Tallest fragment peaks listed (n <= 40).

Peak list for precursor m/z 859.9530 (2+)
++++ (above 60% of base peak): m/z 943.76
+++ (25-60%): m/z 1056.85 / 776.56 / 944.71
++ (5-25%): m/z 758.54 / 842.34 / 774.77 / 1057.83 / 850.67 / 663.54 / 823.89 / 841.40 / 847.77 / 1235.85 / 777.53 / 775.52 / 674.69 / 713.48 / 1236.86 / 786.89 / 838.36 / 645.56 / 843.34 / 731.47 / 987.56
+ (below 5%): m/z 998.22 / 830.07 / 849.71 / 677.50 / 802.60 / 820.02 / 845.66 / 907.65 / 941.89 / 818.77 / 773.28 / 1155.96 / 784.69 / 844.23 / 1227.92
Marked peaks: 645.56 -> b6-18; 663.54 -> b6; 674.69 -> y6; 758.54 -> b7-18; 776.56 -> b7; 777.53 -> b7 13C; 845.66 -> a8; 943.76 -> y9; 1056.85 -> y10; 1057.83 -> y10 13C; 1155.96 -> y11
Possible sequences: {"VFDDSVLPATGVTLER": "probable"}
Modified residues: none | Matched intensity: 54% | Backbone bonds with an ion: 4 of 15 | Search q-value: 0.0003 | Observed mass: 1717.891 Da | Order taken from the database: V1-S5, P8-T10, G11-R16

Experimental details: Origin (species): Selaginella moellendorffii. Conditions of this sample: run type: fraction series; material: green tissue; extract: native protein extract, size exclusion chromatography; fraction: SEC fraction 30. Protein cleavage by trypsin. The measurements were made on Orbitrap Fusion Lumos. Fragments were measured at unit resolution, so match them within 0.5 m/z.